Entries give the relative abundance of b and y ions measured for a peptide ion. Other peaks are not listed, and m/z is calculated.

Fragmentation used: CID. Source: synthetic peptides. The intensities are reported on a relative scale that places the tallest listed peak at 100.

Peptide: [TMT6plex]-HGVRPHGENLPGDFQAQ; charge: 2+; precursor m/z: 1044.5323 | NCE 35
1742.8925[2] [b14]
1721.8354[7] [y16]
1595.8240[18] [b13]
1565.7455[4] [y14]
1409.6444[7] [y13]
1326.7228[39] [b10]
1213.6388[8] [b9]
1175.5327[2] [y11]
1099.5958[8] [b8]
989.4687[4] [y9]
971.4977[51] [b16^2+]
970.5532[2] [b7]
935.9791[46] [b15^2+]
913.5318[11] [b6]
875.4258[4] [y8]
871.9498[11] [b14^2+]
861.4213[2] [y16^2+]
798.4156[100] [b13^2+]
762.3417[25] [y7]
740.9022[2] [b12^2+]
712.3914[1] [b11^2+]
679.4201[10] [b4]
663.8651[5] [b10^2+]
607.3230[3] [b9^2+]
550.3016[1] [b8^2+]
523.3190[3] [b3]
493.2405[3] [y4]
424.2506[2] [b2]
367.2291[2] [b1]

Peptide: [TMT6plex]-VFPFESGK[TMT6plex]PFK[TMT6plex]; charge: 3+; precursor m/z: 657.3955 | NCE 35
1494.8721[1] [y9]
1121.7083[3] [y6]
1034.6763[2] [y5]
993.5243[3] [b7]
936.5028[3] [b6]
849.4708[14] [b5]
821.4739[95] [y10^2+]
797.9553[9] [b10^2+]
747.9397[100] [y9^2+]
724.4211[2] [b9^2+]
720.4282[4] [b4]
699.4133[8] [y8^2+]
675.8947[54] [b8^2+]
625.8791[12] [y7^2+]
620.3969[64] [y3]
573.3598[3] [b3]
561.3578[29] [y6^2+]
523.3442[4] [y2]
517.8418[11] [y5^2+]
489.3311[16] [y4^2+]
476.3070[32] [b2]
376.2757[22] [y1]
329.2386[30] [b1]

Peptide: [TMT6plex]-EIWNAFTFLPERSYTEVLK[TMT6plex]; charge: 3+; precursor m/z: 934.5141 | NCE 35
1710.9628[13] [y12]
1577.8202[13] [b11]
1450.8103[20] [y10]
1353.7576[7] [y9]
1351.7247[53] [b9]
1238.6407[20] [b8]
1224.7150[7] [y8]
1222.1648[93] [y18^2+]
1213.6333[80] [b18^2+]
1165.6228[73] [y17^2+]
1157.0913[47] [b17^2+]
1107.5571[100] [b16^2+]
1091.5723[27] [b7]
1072.5831[67] [y16^2+]
1068.6139[47] [y7]
1043.0358[27] [b15^2+]
1015.5616[47] [y15^2+]
992.5120[13] [b14^2+]
990.5247[33] [b6]
981.5818[20] [y6]
980.0431[40] [y14^2+]
910.9803[40] [b13^2+]
906.5089[73] [y13^2+]
867.4643[33] [b12^2+]
855.9850[47] [y12^2+]
843.4562[60] [b5]
818.5185[33] [y5]
782.4508[33] [y11^2+]
772.4191[53] [b4]
725.9088[67] [y10^2+]
717.4708[33] [y4]
658.3762[20] [b3]
612.8611[67] [y8^2+]
588.4282[40] [y3]
489.3598[40] [y2]
472.2969[47] [b2]
376.2757[53] [y1]
359.2128[47] [b1]

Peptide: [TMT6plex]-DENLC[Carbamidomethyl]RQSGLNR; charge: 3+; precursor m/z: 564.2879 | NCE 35
861.3974[9] [b5]
758.8724[100] [b11^2+]
701.3668[54] [b4]
674.3580[95] [y6]
645.3089[28] [b9^2+]
616.7982[8] [b8^2+]
609.3120[40] [y10^2+]
588.2827[28] [b3]
573.2822[5] [b7^2+]
552.2905[20] [y9^2+]
546.2994[32] [y5]
509.2529[26] [b6^2+]
495.7485[11] [y8^2+]
474.2397[18] [b2]
459.2674[12] [y4]
415.7332[8] [y7^2+]
402.2459[3] [y3]
345.1971[21] [b1]
289.1619[3] [y2]
273.6534[6] [y5^2+]
230.1373[4] [y4^2+]
175.1190[6] [y1]

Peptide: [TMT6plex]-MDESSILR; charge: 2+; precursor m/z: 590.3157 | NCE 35
1005.5124[63] [b7]
892.4283[76] [b6]
819.4207[33] [y7]
779.3443[38] [b5]
704.3937[85] [y6]
692.3123[8] [b4]
605.2802[30] [b3]
575.3511[67] [y5]
488.3191[8] [y4]
476.2376[100] [b2]
401.2871[4] [y3]
361.2107[13] [b1]
288.2030[12] [y2]
175.1190[13] [y1]

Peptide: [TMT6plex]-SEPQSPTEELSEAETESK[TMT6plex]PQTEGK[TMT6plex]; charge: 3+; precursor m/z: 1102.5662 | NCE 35
1979.0333[3] [y14]
1973.9025[8] [b16]
1892.0013[1] [y13]
1844.8599[1] [b15]
1762.9587[3] [y12]
1743.8123[7] [b14]
1691.9216[3] [y11]
1614.7697[2] [b13]
1562.8790[10] [y10]
1543.7325[7] [b12]
1495.2482[3] [y23^2+]
1465.7114[4] [b23^2+]
1461.8313[6] [y9]
1437.2007[19] [b22^2+]
1430.7268[59] [y22^2+]
1414.6899[4] [b11]
1382.2004[1] [y21^2+]
1332.7887[12] [y8]
1327.6578[8] [b10]
1322.1555[8] [b20^2+]
1318.1711[16] [y20^2+]
1274.6552[17] [y19^2+]
1258.1262[1] [b19^2+]
1245.7567[6] [y7]
1226.1288[2] [y18^2+]
1214.5739[12] [b9]
1209.5999[65] [b18^2+]
1175.6050[7] [y17^2+]
1111.0836[5] [y16^2+]
1085.5312[8] [b8]
1046.5624[18] [y15^2+]
990.0203[11] [y14^2+]
956.4886[4] [b7]
946.5043[5] [y13^2+]
888.4988[100] [y6]
881.9830[21] [y12^2+]
855.4410[2] [b6]
846.4644[6] [y11^2+]
791.4460[2] [y5]
781.9431[24] [y10^2+]
758.3882[20] [b5]
731.4193[7] [y9^2+]
671.3562[9] [b4]
666.8980[18] [y8^2+]
663.3875[9] [y4]
623.3820[7] [y7^2+]
562.3398[8] [y3]
543.2976[2] [b3]
446.2448[31] [b2]
444.7531[3] [y6^2+]
433.2972[15] [y2]
376.2757[2] [y1]
317.2022[2] [b1]